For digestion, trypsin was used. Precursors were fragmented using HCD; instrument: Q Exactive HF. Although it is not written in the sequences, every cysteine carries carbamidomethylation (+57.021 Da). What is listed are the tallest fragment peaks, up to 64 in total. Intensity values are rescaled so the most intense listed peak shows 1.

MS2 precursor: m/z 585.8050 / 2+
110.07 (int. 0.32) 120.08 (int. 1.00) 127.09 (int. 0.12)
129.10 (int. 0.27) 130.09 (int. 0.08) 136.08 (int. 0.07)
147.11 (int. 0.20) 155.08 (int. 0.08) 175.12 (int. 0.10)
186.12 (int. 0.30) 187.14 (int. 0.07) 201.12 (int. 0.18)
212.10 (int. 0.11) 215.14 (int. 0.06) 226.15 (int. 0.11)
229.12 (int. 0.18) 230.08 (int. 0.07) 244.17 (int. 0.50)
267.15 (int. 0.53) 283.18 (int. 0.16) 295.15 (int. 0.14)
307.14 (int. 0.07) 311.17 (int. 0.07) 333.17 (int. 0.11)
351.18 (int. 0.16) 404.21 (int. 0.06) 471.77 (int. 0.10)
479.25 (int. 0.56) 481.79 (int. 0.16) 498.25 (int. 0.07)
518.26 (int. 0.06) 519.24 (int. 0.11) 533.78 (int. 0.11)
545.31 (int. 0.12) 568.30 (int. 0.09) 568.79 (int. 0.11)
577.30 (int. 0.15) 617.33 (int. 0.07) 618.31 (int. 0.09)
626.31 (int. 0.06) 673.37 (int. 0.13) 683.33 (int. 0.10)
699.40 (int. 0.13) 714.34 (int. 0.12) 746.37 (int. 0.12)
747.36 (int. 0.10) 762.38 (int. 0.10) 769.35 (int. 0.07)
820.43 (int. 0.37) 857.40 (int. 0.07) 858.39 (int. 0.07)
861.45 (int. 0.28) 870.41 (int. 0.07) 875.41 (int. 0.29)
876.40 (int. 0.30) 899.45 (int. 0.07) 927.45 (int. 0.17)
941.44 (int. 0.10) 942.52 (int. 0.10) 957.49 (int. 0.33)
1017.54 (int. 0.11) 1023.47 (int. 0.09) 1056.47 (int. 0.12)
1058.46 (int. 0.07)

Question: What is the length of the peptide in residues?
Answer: The peptide has 10 residues.

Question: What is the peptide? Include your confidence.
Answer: {"NVHFQGPFPK": "high, 99%"}

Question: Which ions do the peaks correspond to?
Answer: 110.07 (imm. H), 120.08 (imm. F), 127.09 (internal GP-CO), 129.10 (y1-H2O), 130.09 (y1-NH3), 147.11 (y1), 155.08 (internal GP), 186.12 (a2), 226.15 (y2-H2O), 244.17 (y2), 333.17 (b3-H2O), 351.18 (b3), 479.25 (y8²⁺), 498.25 (b4), 545.31 (y5), 577.30 (p-NH3²⁺), 626.31 (b5), 673.37 (y6), 683.33 (b6), 820.43 (y7), 899.45 (a8), 927.45 (b8), 957.49 (y8)
Probable second peptide in the scan: FFEEVNDAAK [z=2] - 295.15 (b2), 404.21 (y4), 518.26 (y5), 617.33 (y6), 746.37 (y7), 875.41 (y8)